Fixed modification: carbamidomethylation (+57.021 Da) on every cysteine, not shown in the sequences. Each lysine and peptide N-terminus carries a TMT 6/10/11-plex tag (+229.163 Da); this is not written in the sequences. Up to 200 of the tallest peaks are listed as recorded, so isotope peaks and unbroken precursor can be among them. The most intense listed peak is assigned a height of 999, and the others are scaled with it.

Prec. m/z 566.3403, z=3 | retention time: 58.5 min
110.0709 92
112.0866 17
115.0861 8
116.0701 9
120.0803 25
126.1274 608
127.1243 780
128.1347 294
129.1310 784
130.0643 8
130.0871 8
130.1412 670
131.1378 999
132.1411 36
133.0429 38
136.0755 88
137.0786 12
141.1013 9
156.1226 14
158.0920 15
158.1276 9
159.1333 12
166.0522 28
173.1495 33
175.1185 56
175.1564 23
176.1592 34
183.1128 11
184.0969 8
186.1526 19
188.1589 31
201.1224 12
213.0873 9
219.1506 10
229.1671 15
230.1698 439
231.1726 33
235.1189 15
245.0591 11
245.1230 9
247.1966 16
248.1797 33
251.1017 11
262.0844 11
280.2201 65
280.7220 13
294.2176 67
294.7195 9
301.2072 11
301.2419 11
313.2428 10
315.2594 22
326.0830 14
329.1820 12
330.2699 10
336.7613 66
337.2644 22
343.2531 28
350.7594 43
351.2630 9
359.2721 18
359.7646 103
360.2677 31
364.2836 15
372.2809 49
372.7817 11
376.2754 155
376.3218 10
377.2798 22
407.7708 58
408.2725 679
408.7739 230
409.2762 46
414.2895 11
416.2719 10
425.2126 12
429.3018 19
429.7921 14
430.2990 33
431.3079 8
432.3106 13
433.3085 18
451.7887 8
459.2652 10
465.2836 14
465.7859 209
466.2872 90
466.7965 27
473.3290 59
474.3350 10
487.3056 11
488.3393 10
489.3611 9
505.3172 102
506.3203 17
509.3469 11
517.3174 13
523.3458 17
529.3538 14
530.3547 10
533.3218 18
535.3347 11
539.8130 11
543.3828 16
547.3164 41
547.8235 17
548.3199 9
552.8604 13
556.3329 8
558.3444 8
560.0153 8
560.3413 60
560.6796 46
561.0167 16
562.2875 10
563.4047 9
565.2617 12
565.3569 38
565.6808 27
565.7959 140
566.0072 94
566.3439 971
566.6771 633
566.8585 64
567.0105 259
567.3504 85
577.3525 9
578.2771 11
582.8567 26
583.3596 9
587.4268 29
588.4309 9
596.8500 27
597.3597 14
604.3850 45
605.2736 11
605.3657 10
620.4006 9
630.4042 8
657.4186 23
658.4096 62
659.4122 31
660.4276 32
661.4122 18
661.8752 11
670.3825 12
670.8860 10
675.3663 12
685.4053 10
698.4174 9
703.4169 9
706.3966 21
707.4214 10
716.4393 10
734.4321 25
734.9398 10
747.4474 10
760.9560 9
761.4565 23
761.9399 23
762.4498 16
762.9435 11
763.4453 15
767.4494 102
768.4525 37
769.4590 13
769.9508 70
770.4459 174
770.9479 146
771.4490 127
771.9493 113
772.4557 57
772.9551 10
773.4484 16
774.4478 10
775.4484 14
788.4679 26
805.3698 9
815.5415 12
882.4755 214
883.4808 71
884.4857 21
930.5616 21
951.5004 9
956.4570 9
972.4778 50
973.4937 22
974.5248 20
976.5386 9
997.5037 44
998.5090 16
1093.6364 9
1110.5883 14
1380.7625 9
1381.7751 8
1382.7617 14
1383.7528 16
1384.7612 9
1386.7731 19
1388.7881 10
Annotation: 131.1378 is reporter, 566.3439 is prec+++, 129.1310 is reporter, 127.1243 is reporter, 408.2725 is b3++, 130.1412 is reporter, 566.6771 is prec+++ isotope, 126.1274 is reporter, 230.1698 is whole tag, 128.1347 is reporter, 567.0105 is prec+++ 2nd isotope, 408.7739 is b3++ isotope, 882.4755 is y5, 465.7859 is b4++, 376.2754 is y1, 767.4494 is y4, 505.3172 is y2, 466.2872 is b4++ isotope, 136.0755 is Imm-Y, 567.3504 is prec+++ 3rd isotope, 883.4808 is y5 isotope, 294.2176 is b1++, 560.3413 is prec-H2O+++, 560.6796 is prec-H2O+++ isotope, 409.2762 is b3++ 2nd isotope, 604.3850 is y3, 997.5037 is y6, 350.7594 is b2++, 547.3164 is b5++, 768.4525 is y4 isotope, 132.1411 is reporter isotope, 231.1726 is whole tag isotope, 587.4268 is b1, 596.8500 is b6++, 377.2798 is y1 isotope, 884.4857 is y5 2nd isotope, 930.5616 is b4, 506.3203 is y2 isotope, 998.5090 is y6 isotope, 561.0167 is prec-H2O+++ 2nd isotope, 1110.5883 is y7, 769.4590 is y4 2nd isotope, 815.5415 is b3, 137.0786 is Imm-Y isotope, 487.3056 is y2-H2O, 1093.6364 is b5, 588.4309 is b1 isotope, 294.7195 is b1++ isotope, 351.2630 is b2++ isotope
Possible identities:
1. KIN[+0.9840]DYVEK	0.99
PTMs: deamidation on N3
Explained intensity: 72%
Bond coverage: 7 of 7
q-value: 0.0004
Source protein: Alpha-1-antiproteinase (SERPINA1, P34955)
Residues: 178-185
Organism: Bos taurus
Precursor neutral mass: 1695.999 Da

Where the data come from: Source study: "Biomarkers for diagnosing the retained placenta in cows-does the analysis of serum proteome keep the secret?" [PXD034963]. The sample under study is from Bos taurus. The study asked whether the serum proteome of dairy cows reveals biomarkers of retained placenta. Serum collected 12-24 h after calving from 9 cows with retained placenta and 6 with physiologic puerperium was compared by TMT-labelled LC-MS/MS, with each run holding five samples plus a pooled internal standard. Experimental condition: material: serum; time: 12-24 h after calving; mixed groups: retained placenta and physiologic puerperium samples plus pooled internal standard. Proteolytic enzyme: trypsin. Spectra were acquired on Q Exactive.